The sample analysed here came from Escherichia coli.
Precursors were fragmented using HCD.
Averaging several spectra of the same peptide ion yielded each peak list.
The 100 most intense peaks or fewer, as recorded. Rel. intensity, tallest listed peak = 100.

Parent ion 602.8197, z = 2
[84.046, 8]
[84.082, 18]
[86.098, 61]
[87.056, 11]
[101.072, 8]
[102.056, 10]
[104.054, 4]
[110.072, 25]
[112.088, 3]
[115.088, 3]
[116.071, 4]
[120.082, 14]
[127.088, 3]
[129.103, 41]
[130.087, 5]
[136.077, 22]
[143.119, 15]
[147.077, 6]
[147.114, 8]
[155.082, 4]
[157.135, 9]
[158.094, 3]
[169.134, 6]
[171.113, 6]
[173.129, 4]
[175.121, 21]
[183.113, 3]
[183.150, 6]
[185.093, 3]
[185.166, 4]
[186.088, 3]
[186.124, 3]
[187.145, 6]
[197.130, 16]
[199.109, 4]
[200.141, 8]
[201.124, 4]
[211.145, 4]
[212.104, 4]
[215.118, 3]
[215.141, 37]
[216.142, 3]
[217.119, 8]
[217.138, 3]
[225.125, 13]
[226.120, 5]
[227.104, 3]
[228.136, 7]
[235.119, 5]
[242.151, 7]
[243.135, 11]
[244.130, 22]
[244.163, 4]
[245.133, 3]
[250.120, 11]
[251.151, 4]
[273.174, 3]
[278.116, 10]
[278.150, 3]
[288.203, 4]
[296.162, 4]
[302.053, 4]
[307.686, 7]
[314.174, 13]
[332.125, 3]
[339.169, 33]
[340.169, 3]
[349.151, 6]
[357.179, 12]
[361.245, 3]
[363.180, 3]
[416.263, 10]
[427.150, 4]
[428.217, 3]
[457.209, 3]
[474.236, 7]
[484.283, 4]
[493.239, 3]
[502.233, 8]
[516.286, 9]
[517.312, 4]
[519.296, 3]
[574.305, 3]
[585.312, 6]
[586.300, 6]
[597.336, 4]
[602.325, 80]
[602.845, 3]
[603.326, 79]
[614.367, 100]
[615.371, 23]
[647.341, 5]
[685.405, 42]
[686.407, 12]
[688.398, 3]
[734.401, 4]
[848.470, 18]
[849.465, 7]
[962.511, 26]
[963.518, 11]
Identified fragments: 84.046 is E-18 immonium, 86.098 is L/I immonium, 87.056 is N immonium, 102.056 is a1, 112.088 is R-17 immonium, 136.077 is Y immonium, 158.094 is y1-17, 175.121 is y1, 185.093 is internal PS, 200.141 is internal LN-28, 215.141 is a2, 216.142 is a2 13C, 225.125 is b2-18, 228.136 is internal LN, 243.135 is b2, 250.120 is internal NY-28, 278.116 is internal NY, 307.686 is y6^2, 339.169 is b3-18, 340.169 is b3-18 13C, 349.151 is internal NYA, 357.179 is b3, 502.233 is b4-18, 517.312 is y5, 597.336 is y6-17, 614.367 is y6, 615.371 is y6 13C, 685.405 is y7, 686.407 is y7 13C, 848.470 is y8, 849.465 is y8 13C, 962.511 is y9, 963.518 is y9 13C
Leading candidate: ELNYAPSALAR
Estimated confidence: almost certain
Modified residues: none
Elemental formula: C53H85N15O17
Calculated monoisotopic mass: 1203.6248 Da
Explained intensity: 49%
Source protein: Ribose operon repressor (rbsR, P0ACQ0)
Location: 42-52
Organism: Escherichia coli